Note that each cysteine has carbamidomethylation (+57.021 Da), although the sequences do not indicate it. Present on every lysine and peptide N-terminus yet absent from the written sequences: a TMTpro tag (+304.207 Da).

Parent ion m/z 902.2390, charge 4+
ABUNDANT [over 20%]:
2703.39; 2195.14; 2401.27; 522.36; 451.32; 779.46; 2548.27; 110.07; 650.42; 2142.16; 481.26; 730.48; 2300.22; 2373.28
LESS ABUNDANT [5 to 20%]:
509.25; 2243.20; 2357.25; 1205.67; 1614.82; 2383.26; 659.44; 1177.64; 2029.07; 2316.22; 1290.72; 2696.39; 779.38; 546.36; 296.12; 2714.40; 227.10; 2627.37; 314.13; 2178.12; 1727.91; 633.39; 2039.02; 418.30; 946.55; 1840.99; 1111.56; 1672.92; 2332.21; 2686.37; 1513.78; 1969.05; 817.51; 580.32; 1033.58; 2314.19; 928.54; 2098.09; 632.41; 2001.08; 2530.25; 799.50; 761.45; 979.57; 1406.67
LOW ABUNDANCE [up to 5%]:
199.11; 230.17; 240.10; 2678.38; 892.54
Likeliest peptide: IQIASESSGIPERPCVLTGTPESIEQAK
Probability: 99%
Could also be: n/a
Calculated monoisotopic mass: 3604.9268 Da; Backbone bonds with an ion: 21 of 27; From protein: Far upstream element binding protein 3 (Fubp3, G3V829); Residues: 111-138; Species: Rattus norvegicus; Observed mass: 3604.927 Da
Peak annotations: 2401.27: b20, 522.36: y2, 451.32: y1, 779.46: y4, 650.42: y3, 2142.16: b17, 730.48: b4, 2300.22: b19, 2373.28: a20, 2243.20: b18, 1205.67: y8, 2383.26: b20-H2O, 659.44: b3, 1177.64: b9, 2029.07: b16, 2316.22: y18, 1290.72: b10, 2696.39: b23-H2O, 546.36: b2, 296.12: internal PES-H2O, 2714.40: b23, 227.10: internal PE, 2627.37: b22, 314.13: internal PES, 633.39: y3-NH3, 418.30: b1, 946.55: b6, 1672.92: b13, 817.51: b5, 1033.58: b7, 928.54: b6-H2O, 632.41: y3-H2O, 2001.08: a16, 799.50: b5-H2O, 761.45: y4-H2O, 979.57: y6, 199.11: internal TP, 892.54: y5

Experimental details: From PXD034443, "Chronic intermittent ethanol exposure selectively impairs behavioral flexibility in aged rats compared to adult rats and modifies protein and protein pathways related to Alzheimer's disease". The sample comes from Rattus norvegicus. Experimental condition: material: hippocampus; time: young adult (8 weeks old at start); tmt mix: ethanol gavage and water gavage rats; fraction: 24. enzyme=trypsin. The mass spectrometer was Q Exactive HF.